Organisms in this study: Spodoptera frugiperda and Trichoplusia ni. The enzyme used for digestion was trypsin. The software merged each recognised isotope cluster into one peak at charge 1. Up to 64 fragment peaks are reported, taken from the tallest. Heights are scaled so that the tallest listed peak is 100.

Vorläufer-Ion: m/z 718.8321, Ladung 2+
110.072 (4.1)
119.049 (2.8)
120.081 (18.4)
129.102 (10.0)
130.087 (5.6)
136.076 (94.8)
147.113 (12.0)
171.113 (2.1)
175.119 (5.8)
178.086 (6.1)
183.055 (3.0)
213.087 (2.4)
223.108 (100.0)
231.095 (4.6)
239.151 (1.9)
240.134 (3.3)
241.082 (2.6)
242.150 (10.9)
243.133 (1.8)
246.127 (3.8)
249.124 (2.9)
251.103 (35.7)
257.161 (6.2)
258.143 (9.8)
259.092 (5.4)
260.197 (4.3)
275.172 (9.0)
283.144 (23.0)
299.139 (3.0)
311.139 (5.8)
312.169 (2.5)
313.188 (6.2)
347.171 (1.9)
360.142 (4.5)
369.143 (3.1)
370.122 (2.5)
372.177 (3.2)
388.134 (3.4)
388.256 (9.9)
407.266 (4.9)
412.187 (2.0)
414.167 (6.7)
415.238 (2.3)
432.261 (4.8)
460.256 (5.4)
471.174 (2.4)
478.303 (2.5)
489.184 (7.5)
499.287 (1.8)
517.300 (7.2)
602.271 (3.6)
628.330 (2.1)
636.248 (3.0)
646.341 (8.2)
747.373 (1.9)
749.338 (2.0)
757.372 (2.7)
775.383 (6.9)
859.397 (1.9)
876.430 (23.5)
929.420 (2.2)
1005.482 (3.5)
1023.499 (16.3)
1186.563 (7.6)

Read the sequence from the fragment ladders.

Precursor record: m/z 718.8321 | charge 2+ | neutral mass 1435.650 Da.

y series, read from the C-terminus, starting from water plus a proton (19.018):
y1 147.113: +128.095 = K
y2 275.172: +128.059 = Q
y3 388.256: +113.084 = L/I
y4 517.300: +129.044 = E
y5 646.341: +129.041 = E
y6 775.383: +129.042 = E
y7 876.430: +101.047 = T
y8 1023.499: +147.069 = F
y9 1186.563: +163.064 = Y
Beyond the last y ion, up to the whole peptide (MH+): 250.09 = a gap consistent with S + Y

b series, N-terminal residue first, counted from a proton (1.007):
b2 251.103: +250.096 = a gap consistent with S + Y
b3 414.167: +163.064 = Y

Together the steps give (250.096 Da)YFTEEELQK, with each open stretch written as its mass. Leu and Ile weigh the same, so both are written L.

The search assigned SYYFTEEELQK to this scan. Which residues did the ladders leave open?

- SY: calculated 250.095, observed 250.096
Total: 1435.651 Da calculated, 1435.650 Da from the precursor.

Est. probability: 99%
Fragment matches:
y1: 147.113
y2: 275.172
y3: 388.256
y4: 517.300
y5: 646.341
y6: 775.383
y7: 876.430
y8: 1023.499
y9: 1186.563
b2: 251.103
b3: 414.167
y1-H2O: 129.102
y1-NH3: 130.087
y2-H2O: 257.161
y2-NH3: 258.143
y4-H2O: 499.287
y5-H2O: 628.330
y6-H2O: 757.372
y7-NH3: 859.397
y8-H2O: 1005.482
a2: 223.108
internal TE-H2O: 213.087
internal TE: 231.095
internal EE-H2O: 241.082
internal LQ: 242.150
internal EL: 243.133
internal FT: 249.124
internal EE: 259.092
internal YF-CO: 283.144
internal YF: 311.139
internal TEE: 360.142
internal EEE-H2O: 370.122
internal EEL: 372.177
internal EEE: 388.134
internal YFT: 412.187
internal TEEE: 489.184
imm. F: 120.081
imm. Y: 136.076